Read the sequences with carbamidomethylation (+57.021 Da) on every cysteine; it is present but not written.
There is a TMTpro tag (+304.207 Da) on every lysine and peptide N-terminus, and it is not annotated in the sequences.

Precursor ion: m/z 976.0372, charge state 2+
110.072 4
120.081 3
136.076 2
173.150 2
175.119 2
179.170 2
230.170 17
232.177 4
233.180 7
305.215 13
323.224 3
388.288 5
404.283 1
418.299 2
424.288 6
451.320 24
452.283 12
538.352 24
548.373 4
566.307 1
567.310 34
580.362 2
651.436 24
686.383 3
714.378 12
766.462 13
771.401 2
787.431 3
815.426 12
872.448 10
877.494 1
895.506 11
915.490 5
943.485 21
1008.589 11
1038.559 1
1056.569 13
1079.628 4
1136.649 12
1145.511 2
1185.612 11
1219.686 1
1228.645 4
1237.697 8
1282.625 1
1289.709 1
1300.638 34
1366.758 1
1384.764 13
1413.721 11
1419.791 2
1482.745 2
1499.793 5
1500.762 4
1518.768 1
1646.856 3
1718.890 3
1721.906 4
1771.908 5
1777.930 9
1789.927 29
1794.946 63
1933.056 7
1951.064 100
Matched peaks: 120.081 [imm. F], 305.215 [intact tag], 424.288 [a(1)], 451.320 [y(1)], 452.283 [b(1)], 538.352 [y(2)], 567.310 [b(2)], 651.436 [y(3)], 686.383 [a(3)], 714.378 [b(3)], 766.462 [y(4)], 787.431 [a(4)], 815.426 [b(4)], 872.448 [b(5)], 877.494 [y(5)-H2O], 895.506 [y(5)], 915.490 [a(6)], 943.485 [b(6)], 1008.589 [y(6)], 1038.559 [b(7)-H2O], 1056.569 [b(7)], 1079.628 [y(7)], 1136.649 [y(8)], 1185.612 [b(8)], 1219.686 [y(9)-H2O], 1237.697 [y(9)], 1282.625 [b(9)-H2O], 1300.638 [b(9)], 1366.758 [y(10)-H2O], 1384.764 [y(10)], 1413.721 [b(10)], 1482.745 [b(11)-H2O], 1499.793 [y(11)], 1500.762 [b(11)], 1951.064 [precursor]
Candidate sequences:
- FDFTGALEDISK | very strong
Modified residues: only the fixed ones
Formula: C77[13C]14H141N15[15N]4O27
Calculated monoisotopic mass: 1950.0595 Da
Backbone bonds with an ion: 11 of 11
Measured neutral mass: 1950.060 Da

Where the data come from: The sample comes from Python bivittatus. Sample conditions: material: heart ventricle tissue; mixed: pooled feeding timepoints (TMT multiplex). Digestion enzyme: trypsin. Measurements were performed with Q Exactive HF-X as the instrument. Processing: isotope clusters collapsed and converted to charge 1; other peaks left as measured.